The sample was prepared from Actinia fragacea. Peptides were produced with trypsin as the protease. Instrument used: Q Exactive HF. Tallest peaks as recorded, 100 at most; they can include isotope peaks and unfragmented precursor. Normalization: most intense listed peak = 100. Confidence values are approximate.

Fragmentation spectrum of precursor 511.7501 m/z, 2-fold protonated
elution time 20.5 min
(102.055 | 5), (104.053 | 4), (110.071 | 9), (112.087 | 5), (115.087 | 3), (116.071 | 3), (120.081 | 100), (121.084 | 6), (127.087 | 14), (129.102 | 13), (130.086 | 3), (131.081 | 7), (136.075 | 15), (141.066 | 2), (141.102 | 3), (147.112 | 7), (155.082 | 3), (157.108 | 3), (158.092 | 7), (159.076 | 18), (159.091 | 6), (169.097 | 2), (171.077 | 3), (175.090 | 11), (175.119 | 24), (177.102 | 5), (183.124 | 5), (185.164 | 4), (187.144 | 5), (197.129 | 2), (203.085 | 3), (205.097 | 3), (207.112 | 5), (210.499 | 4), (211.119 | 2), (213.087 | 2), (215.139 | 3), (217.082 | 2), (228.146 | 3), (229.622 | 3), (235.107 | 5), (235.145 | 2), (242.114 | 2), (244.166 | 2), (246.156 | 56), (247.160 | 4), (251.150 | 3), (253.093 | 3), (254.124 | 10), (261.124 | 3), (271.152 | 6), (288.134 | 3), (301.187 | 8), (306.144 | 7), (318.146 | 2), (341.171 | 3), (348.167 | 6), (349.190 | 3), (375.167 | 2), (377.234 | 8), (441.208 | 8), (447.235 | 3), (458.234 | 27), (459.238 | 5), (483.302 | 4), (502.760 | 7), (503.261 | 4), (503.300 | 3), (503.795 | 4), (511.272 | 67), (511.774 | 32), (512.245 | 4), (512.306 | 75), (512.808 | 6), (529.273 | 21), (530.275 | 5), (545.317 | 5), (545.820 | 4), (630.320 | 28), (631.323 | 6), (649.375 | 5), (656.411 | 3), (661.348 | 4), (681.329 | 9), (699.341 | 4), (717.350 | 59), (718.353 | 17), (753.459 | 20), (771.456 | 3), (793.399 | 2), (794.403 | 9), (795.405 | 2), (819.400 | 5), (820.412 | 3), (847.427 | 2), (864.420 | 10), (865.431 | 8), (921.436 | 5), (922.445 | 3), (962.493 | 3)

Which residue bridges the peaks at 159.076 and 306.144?
The gap amounts to 147.068; the matching residue is phenylalanine (F) at residue mass 147.068.

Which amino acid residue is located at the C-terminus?
That is arginine (R).

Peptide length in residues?
Residue count: 10.

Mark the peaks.
y1 +R	175.12
y2 +A	246.16
y4 +PD	458.23
y5 +A	529.27
y6 +T	630.32
y7 +S	717.35
y8 +F	864.42
y9 +G	921.44
b2 +TG	159.08
b3 +F	306.14
y1-H2O	157.11
y1-NH3	158.09
y2-H2O	228.15
y4-NH3	441.21
y7-H2O	699.34
b2-H2O	141.07
b3-H2O	288.13
b4-H2O	375.17
a2	131.08
AP-CO internal	141.10
AP internal	169.10
GF-CO internal	177.10
GF internal	205.10
FS-CO internal	207.11
PD internal	213.09
FS internal	235.11
R-NH3 immonium	112.09
F immonium	120.08
F immonium M+1	121.08
y2 M+1	247.16
y4 M+1	459.24
y5 M+1	530.28
y6 M+1	631.32
y7 M+1	718.35
y8 M+1	865.43
y9 M+1	922.45

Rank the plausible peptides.
- TGFSTAPDAR [99%]

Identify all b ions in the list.
b2 and b3.